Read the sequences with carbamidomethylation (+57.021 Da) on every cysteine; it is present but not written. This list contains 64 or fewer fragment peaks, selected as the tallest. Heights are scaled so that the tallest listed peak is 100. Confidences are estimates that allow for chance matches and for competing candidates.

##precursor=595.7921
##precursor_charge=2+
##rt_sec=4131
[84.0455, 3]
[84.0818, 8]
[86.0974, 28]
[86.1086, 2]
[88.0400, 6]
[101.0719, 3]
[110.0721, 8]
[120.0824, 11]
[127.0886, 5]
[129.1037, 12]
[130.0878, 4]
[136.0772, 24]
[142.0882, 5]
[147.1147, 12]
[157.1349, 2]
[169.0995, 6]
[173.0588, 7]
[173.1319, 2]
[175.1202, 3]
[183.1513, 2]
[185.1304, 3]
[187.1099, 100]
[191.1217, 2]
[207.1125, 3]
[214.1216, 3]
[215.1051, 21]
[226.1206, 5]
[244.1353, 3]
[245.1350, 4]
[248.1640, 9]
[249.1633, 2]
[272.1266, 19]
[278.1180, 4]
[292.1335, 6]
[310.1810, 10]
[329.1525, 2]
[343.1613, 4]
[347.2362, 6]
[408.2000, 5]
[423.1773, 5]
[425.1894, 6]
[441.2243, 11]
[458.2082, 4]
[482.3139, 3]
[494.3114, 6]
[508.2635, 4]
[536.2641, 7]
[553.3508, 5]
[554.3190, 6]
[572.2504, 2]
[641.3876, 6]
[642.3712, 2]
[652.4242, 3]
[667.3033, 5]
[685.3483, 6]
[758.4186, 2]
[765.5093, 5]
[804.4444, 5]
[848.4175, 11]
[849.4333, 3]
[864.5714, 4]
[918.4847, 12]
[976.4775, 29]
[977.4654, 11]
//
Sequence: DVGAYMLMYK [99%]
Modified residues: none | Calculated monoisotopic mass: 1189.5512 Da | Precursor mass error: +15.5 ppm | Protein match: DNA-dependent protein kinase catalytic subunit (PRKDC, P78527) | Organism: Homo sapiens | Specificity: one end was not made by the enzyme | Order not fixed by the main ion series: D1-V2, M6-L7
Ions assigned:
a2 187.1099
y8 976.4775
imm L/I 86.0974
imm Y 136.0772
b2 215.1051
b3 272.1266
y1-H2O 129.1037
y1 147.1147
y3 441.2243
y6 848.4175
y2 310.1810
imm K-NH3 84.0818
a1 88.0400
y5 685.3483
internal GAY 292.1335
internal GAYM 423.1773
internal YML 408.2000
y1-NH3 130.0878
internal ML 245.1350
b4 343.1613
a3 244.1353

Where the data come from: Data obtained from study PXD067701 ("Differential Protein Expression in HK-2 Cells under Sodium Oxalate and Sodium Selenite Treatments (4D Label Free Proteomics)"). The specimen is from Homo sapiens. Recorded for this sample: strain: HK-2; material: cells. Enzyme used for proteolysis: trypsin. Mass spectrometer: Q Exactive. Fragmentation method: HCD.